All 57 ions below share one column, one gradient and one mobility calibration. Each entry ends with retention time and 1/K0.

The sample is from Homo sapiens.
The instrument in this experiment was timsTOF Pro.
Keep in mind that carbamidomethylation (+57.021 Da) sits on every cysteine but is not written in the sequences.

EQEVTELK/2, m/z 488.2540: 24.8 min, 1/K0 0.861
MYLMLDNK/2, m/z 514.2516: 52.1 min, 1/K0 0.862
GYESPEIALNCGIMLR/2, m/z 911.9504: 74.5 min, 1/K0 1.113
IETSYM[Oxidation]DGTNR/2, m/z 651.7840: 23.3 min, 1/K0 0.922
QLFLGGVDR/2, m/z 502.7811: 50.0 min, 1/K0 0.867
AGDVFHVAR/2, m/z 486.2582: 29.1 min, 1/K0 0.844
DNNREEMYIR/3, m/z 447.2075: 28.7 min, 1/K0 0.769
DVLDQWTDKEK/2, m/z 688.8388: 46.6 min, 1/K0 1.010
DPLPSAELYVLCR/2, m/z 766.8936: 76.4 min, 1/K0 1.022
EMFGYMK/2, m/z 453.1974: 44.9 min, 1/K0 0.812
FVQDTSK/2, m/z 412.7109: 6.8 min, 1/K0 0.776
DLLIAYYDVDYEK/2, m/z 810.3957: 79.0 min, 1/K0 1.101
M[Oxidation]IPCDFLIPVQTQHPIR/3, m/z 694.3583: 70.7 min, 1/K0 0.958
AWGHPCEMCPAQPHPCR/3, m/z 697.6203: 31.6 min, 1/K0 0.918
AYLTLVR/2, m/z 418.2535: 46.7 min, 1/K0 0.816
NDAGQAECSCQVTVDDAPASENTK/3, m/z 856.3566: 36.1 min, 1/K0 0.957
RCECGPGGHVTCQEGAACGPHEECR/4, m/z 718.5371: 20.5 min, 1/K0 0.950
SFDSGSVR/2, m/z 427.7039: 20.5 min, 1/K0 0.767
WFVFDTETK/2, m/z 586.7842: 69.4 min, 1/K0 0.944
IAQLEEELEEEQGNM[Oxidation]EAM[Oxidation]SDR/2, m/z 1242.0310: 54.1 min, 1/K0 1.246
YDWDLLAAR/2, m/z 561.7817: 70.0 min, 1/K0 0.891
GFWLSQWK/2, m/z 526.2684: 70.4 min, 1/K0 0.860
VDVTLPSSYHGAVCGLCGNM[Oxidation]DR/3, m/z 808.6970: 56.8 min, 1/K0 0.946
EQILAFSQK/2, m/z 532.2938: 45.5 min, 1/K0 0.893
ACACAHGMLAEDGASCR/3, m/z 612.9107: 27.3 min, 1/K0 0.844
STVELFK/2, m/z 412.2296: 41.0 min, 1/K0 0.767
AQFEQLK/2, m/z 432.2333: 27.5 min, 1/K0 0.782
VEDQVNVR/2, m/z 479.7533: 22.0 min, 1/K0 0.837
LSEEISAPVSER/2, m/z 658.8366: 41.4 min, 1/K0 0.951
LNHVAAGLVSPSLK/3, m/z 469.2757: 44.0 min, 1/K0 0.778
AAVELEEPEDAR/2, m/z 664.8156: 38.7 min, 1/K0 0.968
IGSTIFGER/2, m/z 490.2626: 42.4 min, 1/K0 0.836
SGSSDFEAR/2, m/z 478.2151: 16.0 min, 1/K0 0.827
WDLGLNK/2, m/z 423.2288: 50.5 min, 1/K0 0.792
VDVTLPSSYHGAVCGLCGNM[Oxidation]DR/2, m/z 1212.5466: 56.8 min, 1/K0 1.273
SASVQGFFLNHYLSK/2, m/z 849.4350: 66.5 min, 1/K0 1.132
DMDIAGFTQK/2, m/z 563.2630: 53.7 min, 1/K0 0.886
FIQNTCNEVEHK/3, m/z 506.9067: 24.4 min, 1/K0 0.799
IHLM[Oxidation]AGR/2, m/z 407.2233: 15.2 min, 1/K0 0.768
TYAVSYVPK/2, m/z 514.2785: 38.9 min, 1/K0 0.891
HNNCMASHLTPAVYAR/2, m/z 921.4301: 34.2 min, 1/K0 1.137
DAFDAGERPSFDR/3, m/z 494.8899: 41.4 min, 1/K0 0.805
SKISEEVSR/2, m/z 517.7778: 18.2 min, 1/K0 0.861
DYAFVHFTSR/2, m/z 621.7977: 53.1 min, 1/K0 0.961
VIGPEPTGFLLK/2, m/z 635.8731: 68.8 min, 1/K0 0.925
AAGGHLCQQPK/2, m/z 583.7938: 2.6 min, 1/K0 0.931
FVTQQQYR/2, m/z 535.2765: 24.7 min, 1/K0 0.871
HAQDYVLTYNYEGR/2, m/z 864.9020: 44.5 min, 1/K0 1.081
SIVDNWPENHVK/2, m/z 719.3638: 42.1 min, 1/K0 1.008
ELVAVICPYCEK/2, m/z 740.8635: 59.2 min, 1/K0 1.032
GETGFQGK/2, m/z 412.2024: 5.8 min, 1/K0 0.765
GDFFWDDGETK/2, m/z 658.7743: 62.0 min, 1/K0 0.939
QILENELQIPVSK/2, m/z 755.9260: 64.3 min, 1/K0 1.040
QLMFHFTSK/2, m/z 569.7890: 45.9 min, 1/K0 0.894
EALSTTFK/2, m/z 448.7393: 32.0 min, 1/K0 0.805
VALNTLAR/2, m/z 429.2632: 35.7 min, 1/K0 0.809
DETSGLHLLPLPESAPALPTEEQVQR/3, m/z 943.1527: 85.2 min, 1/K0 0.994